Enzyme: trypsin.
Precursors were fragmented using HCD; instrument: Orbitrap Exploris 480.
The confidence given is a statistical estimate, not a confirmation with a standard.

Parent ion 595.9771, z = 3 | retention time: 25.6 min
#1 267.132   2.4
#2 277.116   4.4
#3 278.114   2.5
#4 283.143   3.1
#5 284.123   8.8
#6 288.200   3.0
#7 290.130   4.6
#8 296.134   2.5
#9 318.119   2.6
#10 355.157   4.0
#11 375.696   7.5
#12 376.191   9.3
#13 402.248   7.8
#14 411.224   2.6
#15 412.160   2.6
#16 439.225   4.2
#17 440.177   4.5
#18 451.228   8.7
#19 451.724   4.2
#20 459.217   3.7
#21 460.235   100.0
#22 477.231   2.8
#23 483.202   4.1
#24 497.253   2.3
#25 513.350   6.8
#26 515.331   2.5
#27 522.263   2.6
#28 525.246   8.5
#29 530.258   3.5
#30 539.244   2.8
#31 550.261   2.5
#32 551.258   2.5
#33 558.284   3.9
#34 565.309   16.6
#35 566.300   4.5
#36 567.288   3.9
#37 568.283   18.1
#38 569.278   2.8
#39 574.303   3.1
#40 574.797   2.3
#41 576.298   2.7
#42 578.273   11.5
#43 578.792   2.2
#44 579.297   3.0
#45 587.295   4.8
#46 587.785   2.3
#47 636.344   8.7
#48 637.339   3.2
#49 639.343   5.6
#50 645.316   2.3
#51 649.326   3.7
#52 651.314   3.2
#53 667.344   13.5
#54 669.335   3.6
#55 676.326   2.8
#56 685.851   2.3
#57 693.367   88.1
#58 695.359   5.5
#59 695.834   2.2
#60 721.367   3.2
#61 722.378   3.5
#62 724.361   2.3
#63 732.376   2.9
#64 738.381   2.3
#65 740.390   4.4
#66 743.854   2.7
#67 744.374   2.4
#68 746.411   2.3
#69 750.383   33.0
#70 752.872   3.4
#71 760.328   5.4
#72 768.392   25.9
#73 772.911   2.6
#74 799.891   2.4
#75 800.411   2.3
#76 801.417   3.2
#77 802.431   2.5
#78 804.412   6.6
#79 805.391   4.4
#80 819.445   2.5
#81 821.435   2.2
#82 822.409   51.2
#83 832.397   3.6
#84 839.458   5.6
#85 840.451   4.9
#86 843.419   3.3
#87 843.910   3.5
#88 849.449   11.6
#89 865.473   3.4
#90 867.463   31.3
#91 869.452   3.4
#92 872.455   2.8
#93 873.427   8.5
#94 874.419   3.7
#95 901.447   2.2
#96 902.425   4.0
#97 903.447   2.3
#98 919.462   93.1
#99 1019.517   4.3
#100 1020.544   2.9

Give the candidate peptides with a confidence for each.
KYFEVTVPEGAYNLR
Match confidence: 0.99

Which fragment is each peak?
int. FE (277.116), int. YN (278.114), int. PEG (284.123), y2+ (288.200), b6-H2O++ (375.696), b6-NH3++ (376.191), y3+ (402.248), y8-H2O++ (451.228), y8-NH3++ (451.724), y8++ (460.235), int. FEVT (477.231), b4-H2O+ (550.261), y4+ (565.309), y5+ (636.344), b5+ (667.344), y6+ (693.367), b6-H2O+ (750.383), b6+ (768.392), y7-NH3+ (805.391), y7+ (822.409), b7-H2O+ (849.449), b7+ (867.463), y8-H2O+ (901.447), y8+ (919.462)

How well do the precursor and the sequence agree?
We calculate m/z 595.9772, so the error is -0.1 ppm.